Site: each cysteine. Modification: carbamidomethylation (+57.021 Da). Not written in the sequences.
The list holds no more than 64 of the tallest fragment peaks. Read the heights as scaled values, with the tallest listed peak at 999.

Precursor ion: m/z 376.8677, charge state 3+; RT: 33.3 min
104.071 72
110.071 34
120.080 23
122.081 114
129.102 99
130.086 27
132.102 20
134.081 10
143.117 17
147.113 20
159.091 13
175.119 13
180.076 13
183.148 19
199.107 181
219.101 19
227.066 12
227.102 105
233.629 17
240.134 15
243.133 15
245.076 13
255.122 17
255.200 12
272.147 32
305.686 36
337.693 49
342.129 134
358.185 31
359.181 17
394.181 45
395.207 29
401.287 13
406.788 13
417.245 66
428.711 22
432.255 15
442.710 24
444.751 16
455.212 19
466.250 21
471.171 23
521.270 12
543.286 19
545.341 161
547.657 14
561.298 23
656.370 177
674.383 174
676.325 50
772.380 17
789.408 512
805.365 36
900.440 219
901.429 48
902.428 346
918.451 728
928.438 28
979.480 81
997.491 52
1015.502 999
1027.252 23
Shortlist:
* LPEDEKREL (high)
Chemical formula: C48H81N13O18 | Protein: Adenosine deaminase (ADA, P00813) | Organism: Homo sapiens | Observed mass: 1127.581 Da | Order taken from the database: R7-E8
Explained peaks: y1 (132.102), a2 (183.148), PE-28 internal (199.107), ED-18 internal (227.066), PE internal (227.102), y2-18 (243.133), ED internal (245.076), y5^2 (337.693), PED internal (342.129), y6^2 (395.207), y3 (417.245), b4 (455.212), PEDE internal (471.171), EKRE internal (543.286), y4 (545.341), y5-18 (656.370), y5 (674.383), y6-17 (772.380), y6 (789.408), y7-18 (900.440), y7-17 (901.429), y7 (918.451), b8-18 (979.480), b8 (997.491), y8 (1015.502)

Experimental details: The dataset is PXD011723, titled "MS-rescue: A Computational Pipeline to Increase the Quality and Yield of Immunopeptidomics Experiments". The sample analysed here came from Homo sapiens. Immunopeptidomics of the Jurkat T-cell leukemia line, in which HLA class I peptides were isolated after cell lysis with different detergents at concentrations above or below their critical micelle concentration. The data serve to test a computational pipeline that refines peptide-spectrum assignment using the HLA allele binding specificities of the cell line. The peptides under study were measured in the absence of a protease digestion step. Tandem mass spectra were obtained on Orbitrap Fusion Lumos.